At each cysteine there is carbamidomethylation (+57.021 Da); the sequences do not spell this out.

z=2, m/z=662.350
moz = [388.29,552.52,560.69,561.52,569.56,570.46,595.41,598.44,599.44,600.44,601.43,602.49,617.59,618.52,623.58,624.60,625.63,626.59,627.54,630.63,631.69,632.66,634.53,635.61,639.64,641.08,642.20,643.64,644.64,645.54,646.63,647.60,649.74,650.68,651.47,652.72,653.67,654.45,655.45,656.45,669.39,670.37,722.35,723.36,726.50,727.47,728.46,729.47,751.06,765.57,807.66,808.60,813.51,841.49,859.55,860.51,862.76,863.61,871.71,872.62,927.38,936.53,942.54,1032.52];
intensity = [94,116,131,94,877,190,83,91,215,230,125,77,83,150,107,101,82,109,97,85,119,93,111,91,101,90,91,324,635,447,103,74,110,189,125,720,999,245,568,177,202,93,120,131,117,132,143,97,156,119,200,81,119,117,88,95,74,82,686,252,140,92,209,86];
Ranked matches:
1. ADPLNSAPGINVR: 99%
PTMs: none
Calculated monoisotopic mass: 1322.6943 Da
Bond coverage: 6 of 12
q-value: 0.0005
Order not fixed by the main ion series: A1-D2, P3-L4, P8-I10, N11-R13
Annotated peaks: y3 (388.29) | y6 (655.45) | y7 (726.50) | y8 (813.51) | y9 (927.38) | y11²⁺ (569.56) | b6 (598.44) | b7 (669.39) | b10 (936.53) | b11-H2O (1032.52) | parent-H2O²⁺ (653.67) | y6 13C (656.45) | b7 13C (670.37)

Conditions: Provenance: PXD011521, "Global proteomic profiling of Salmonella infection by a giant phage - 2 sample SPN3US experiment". enzyme=trypsin. Measured on LTQ Orbitrap Velos. Fragments were measured at unit resolution, so match them within 0.5 m/z.